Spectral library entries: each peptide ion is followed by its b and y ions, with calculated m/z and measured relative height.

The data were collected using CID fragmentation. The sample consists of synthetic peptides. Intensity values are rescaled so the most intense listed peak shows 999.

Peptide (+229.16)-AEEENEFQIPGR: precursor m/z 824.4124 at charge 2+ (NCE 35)
301.21 180 b1
329.19 539 y3
430.25 440 b2
442.28 180 y4
559.29 440 b3
570.34 100 y5
688.34 509 b4
717.40 949 y6
802.38 350 b5
846.45 130 y7
931.42 999 b6
960.49 529 y8
1078.49 360 b7
1089.53 460 y9
1206.55 969 b8
1218.57 420 y10
1319.63 789 b9
1347.62 280 y11
1473.71 160 b11

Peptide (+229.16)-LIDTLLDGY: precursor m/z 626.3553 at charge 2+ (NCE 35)
182.08 46 y1
239.10 200 y2
343.25 15 b1
354.13 338 y3
456.34 92 b2
467.21 215 y4
571.37 77 b3
580.30 108 y5
672.41 108 b4
681.35 31 y6
785.50 999 b5
796.37 46 y7
898.58 922 b6
1013.61 554 b7
1070.63 307 b8

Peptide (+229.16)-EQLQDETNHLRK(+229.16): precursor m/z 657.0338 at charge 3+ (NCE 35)
323.23 30 y3++
359.21 80 b1
376.28 160 y1
391.76 50 y4++
448.79 30 y5++
487.27 100 b2
499.31 270 y6++
532.38 30 y2
563.83 999 y7++
600.36 80 b3
621.34 110 y8++
645.46 180 y3
662.82 10 b9++
685.37 60 y9++
719.36 30 b10++
728.41 80 b4
741.91 120 y10++
782.52 30 y4
797.41 330 b11++
805.94 260 y11++
843.44 579 b5
896.56 10 y5
972.48 170 b6
997.61 20 y6
1073.53 20 b7
1126.65 20 y7
1187.57 40 b8

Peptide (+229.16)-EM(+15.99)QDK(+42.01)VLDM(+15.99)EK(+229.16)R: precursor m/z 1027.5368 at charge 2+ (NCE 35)
359.21 60 b1
506.25 20 b2
532.38 400 y2
634.31 30 b3
653.37 150 y8++
661.42 30 y3
710.89 20 y9++
749.33 649 b4
774.92 20 y10++
808.45 849 y4
848.43 180 y11++
919.44 120 b5
923.48 120 y5
940.48 70 b11++
1018.51 190 b6
1036.57 40 y6
1131.59 140 b7
1135.63 60 y7
1246.62 999 b8
1305.74 769 y8
1393.65 10 b9
1420.77 30 y9
1522.70 130 b10
1548.83 10 y10
1695.86 20 y11
1879.95 30 b11

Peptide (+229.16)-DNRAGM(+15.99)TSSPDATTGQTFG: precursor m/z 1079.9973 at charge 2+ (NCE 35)
345.20 490 b1
452.21 30 y4
459.24 40 b2
583.28 60 b9++
610.28 90 y6
615.34 90 b3
631.80 20 b10++
686.38 70 b4
689.32 719 b11++
711.33 70 y7
724.84 70 b12++
743.40 90 b5
775.36 80 b13++
782.37 420 y8
825.88 70 b14++
854.39 100 b15++
890.44 100 b6
897.39 10 y9
918.42 779 b16++
968.95 709 b17++
991.48 80 b7
994.45 390 y10
1042.48 709 b18++
1165.55 300 b9
1168.51 40 y12
1262.60 20 b10
1269.56 40 y13
1377.63 999 b11
1416.59 30 y14
1448.66 160 b12
1473.62 20 y15
1544.65 20 y16
1549.71 80 b13
1650.76 40 b14
1700.75 20 y17
1707.78 40 b15
1814.80 609 y18
1835.84 20 b16
1936.89 10 b17

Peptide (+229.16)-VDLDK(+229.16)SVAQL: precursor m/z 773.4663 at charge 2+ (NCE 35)
329.24 20 b1
430.27 10 y4
444.27 110 b2
515.32 30 b5++
557.35 10 b3
558.84 80 b6++
608.37 180 b7++
643.89 180 b8++
672.38 230 b4
707.92 999 b9++
874.56 210 y6
989.58 20 y7
1102.67 90 y8
1215.73 10 b7
1217.69 50 y9
1286.77 20 b8

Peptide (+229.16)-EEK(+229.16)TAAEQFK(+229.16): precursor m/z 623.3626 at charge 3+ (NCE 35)
188.64 77 y1++
359.21 154 b1
376.28 538 y1
390.73 384 y4++
423.26 77 b3++
473.78 154 b4++
488.26 307 b2
509.30 384 b5++
523.34 307 y2
544.82 538 b6++
609.34 999 b7++
651.40 230 y3
673.37 384 b8++
690.92 461 y8++
746.91 230 b9++
755.44 154 y9++
780.45 154 y4
851.48 230 y5
1017.60 154 b5
1088.64 384 b6

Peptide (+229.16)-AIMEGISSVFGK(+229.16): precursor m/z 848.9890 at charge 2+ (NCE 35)
301.21 390 b1
376.28 200 y1
414.29 529 b2
433.30 440 y2
545.33 460 b3
580.37 869 y3
674.37 819 b4
679.43 270 y4
698.89 10 y11++
731.40 959 b5
766.47 470 y5
853.50 290 y6
931.51 330 b7
966.58 200 y7
1018.54 190 b8
1023.60 999 y8
1117.61 290 b9
1152.65 410 y9
1264.68 220 b10
1283.69 609 y10
1321.70 80 b11
1396.77 260 y11

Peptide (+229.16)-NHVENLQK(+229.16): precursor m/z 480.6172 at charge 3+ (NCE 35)
241.14 70 b2++
252.67 70 y2++
290.67 180 b3++
309.21 60 y3++
344.21 140 b1
355.20 599 b4++
366.23 70 y4++
376.28 699 y1
412.22 979 b5++
430.76 50 y5++
468.76 619 b6++
481.27 40 b2
504.33 999 y2
532.79 440 b7++
548.82 20 y7++
580.34 250 b3
617.42 230 y3
709.38 150 b4
731.46 230 y4
823.43 70 b5
860.50 80 y5
936.51 40 b6

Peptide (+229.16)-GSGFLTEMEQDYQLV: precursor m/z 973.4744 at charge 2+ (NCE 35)
578.31 250 b4
691.40 624 b5
765.38 125 y6
792.45 624 b6
894.42 250 y7
921.49 999 b7
1025.46 375 y8
1052.53 624 b8
1154.50 125 y9
1181.57 624 b9
1255.55 125 y10
1309.63 500 b10
1424.66 375 b11
1587.72 500 b12
1715.78 125 b13

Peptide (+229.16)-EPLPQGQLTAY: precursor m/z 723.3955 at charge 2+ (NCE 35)
354.17 50 y3
359.21 100 b1
467.25 100 y4
569.35 599 b3
652.33 50 y6
666.40 999 b4
780.39 500 y7
794.46 50 b5
877.44 549 y8
979.54 200 b7
1087.58 100 y10
1092.63 250 b8
1193.67 50 b9

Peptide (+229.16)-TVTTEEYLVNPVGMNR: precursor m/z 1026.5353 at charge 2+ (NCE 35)
331.22 140 b1
420.20 30 y3
430.29 290 b2
477.22 160 y4
500.27 10 y9++
531.33 190 b3
576.29 40 y5
632.38 150 b4
673.35 779 y6
761.42 480 b5
787.39 999 y7
886.46 490 y8
890.47 919 b6
999.54 460 y9
1053.53 589 b7
1162.60 619 y10
1166.61 669 b8
1265.68 819 b9
1291.65 480 y11
1379.73 619 b10
1420.69 230 y12
1476.78 30 b11
1521.74 330 y13
1575.85 70 b12
1622.78 490 y14
1632.87 10 b13
1721.85 250 y15
1763.91 40 b14
1877.95 70 b15